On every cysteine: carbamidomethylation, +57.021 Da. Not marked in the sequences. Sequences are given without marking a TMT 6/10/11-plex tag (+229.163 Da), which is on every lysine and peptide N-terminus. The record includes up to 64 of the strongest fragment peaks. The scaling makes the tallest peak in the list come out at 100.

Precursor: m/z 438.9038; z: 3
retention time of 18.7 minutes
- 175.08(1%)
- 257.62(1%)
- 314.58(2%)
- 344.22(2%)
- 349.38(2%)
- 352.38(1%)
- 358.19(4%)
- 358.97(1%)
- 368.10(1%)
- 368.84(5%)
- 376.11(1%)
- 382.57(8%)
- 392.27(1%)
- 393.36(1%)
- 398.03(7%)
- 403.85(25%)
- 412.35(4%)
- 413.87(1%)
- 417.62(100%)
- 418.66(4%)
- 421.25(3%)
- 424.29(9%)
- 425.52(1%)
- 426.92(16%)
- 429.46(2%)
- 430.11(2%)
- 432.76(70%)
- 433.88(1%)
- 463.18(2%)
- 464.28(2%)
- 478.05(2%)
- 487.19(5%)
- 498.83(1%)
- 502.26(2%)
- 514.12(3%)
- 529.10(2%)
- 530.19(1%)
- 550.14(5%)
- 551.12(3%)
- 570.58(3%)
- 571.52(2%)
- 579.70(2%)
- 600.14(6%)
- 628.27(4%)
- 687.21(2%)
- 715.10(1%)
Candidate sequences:
  SLGLSNSHDR | 99%
Formula: C51[13C]4H92N17[15N]O19
Explained intensity: 34%
Bonds covered: 6 of 9
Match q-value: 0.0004
Protein: Sterile alpha motif domain-containing protein 14 (Samd14, Q8K070)
Protein positions: 367-376
Observed mass: 1313.690 Da
Order not fixed by the main ion series: S1-G3, H8-D9
Assigned peaks:
426.92: y3
514.12: y4
628.27: y5
358.19: y6²⁺
487.19: b3
600.14: b4
570.58: b9²⁺
432.76: prec-H2O³⁺

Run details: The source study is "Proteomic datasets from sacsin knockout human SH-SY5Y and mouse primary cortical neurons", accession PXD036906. organism=Mus musculus. The proteins were cleaved with trypsin. Fragmentation mode: CID. Fragment tolerance: 0.5 m/z.